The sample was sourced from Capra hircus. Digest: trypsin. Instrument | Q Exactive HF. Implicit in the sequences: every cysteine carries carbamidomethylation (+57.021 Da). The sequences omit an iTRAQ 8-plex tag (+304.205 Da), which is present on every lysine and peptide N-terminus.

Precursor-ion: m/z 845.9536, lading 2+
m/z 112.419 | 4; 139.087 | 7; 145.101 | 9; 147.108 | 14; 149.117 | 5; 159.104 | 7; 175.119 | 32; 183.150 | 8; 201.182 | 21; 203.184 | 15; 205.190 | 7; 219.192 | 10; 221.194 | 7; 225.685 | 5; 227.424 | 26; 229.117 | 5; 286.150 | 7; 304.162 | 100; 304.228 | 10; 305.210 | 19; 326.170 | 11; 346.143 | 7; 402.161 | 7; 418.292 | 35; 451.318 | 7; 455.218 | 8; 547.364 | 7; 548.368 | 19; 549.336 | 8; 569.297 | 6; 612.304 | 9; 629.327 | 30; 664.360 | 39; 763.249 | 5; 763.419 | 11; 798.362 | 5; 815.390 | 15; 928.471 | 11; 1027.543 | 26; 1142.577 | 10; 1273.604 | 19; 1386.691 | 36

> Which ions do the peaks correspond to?
175.12	y1 +R
304.16	y2 +E
629.33	y5 +PID
815.39	y7 +GE
928.47	y8 +I
1027.54	y9 +V
1142.58	y10 +N[Deamidated]
1273.60	y11 +M
418.29	b1 +I
549.34	b2 +M
664.36	b3 +N[Deamidated]
286.15	y2-H2O
402.16	y3-NH3
612.30	y5-NH3
798.36	y7-NH3
229.12	int ID
326.17	int PID
346.14	int MN[Deamidated]V
305.21	whole tag

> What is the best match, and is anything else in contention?
IMN[Deamidated]VIGEPIDER
Estimated probability: 0.99

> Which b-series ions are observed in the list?
b1, b2 and b3.